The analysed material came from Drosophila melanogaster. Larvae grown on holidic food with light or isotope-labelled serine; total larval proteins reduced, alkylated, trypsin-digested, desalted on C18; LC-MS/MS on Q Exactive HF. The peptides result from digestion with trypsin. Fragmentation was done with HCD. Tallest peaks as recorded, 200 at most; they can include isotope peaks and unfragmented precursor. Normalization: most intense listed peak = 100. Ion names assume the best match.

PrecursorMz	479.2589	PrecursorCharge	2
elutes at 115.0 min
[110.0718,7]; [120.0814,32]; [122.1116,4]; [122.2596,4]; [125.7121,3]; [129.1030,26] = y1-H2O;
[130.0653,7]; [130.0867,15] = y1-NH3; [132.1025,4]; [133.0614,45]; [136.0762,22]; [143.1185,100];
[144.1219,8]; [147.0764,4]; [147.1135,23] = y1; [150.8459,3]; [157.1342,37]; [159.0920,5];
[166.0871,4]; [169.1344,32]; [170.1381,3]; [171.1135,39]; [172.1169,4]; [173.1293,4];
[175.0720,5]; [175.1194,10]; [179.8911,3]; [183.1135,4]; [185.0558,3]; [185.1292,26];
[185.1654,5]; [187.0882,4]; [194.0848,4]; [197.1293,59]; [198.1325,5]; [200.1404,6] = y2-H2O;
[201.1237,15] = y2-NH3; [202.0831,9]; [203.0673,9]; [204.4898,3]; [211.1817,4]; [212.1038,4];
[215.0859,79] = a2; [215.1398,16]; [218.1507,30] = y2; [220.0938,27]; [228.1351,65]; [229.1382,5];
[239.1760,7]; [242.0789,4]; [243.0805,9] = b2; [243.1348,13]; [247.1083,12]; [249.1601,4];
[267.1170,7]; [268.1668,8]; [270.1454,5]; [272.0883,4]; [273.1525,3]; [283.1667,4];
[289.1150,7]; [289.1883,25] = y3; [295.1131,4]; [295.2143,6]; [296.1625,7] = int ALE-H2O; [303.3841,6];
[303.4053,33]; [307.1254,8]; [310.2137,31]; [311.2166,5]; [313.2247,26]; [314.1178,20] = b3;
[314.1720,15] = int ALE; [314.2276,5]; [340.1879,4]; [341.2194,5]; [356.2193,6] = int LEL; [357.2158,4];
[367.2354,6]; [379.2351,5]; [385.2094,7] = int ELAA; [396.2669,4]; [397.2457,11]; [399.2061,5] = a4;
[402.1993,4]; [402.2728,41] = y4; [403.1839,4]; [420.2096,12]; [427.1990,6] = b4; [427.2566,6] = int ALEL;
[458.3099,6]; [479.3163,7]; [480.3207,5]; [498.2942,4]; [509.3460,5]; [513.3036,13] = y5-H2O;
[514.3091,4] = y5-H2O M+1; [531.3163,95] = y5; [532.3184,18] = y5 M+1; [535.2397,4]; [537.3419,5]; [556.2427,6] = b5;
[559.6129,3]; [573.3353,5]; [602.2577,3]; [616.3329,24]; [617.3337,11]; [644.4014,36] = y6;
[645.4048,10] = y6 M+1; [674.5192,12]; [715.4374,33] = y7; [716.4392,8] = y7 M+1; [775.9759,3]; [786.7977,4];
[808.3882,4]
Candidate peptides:
1) C(pyrocam)VALELAAK - 75%
Neutral mass: 956.503 Da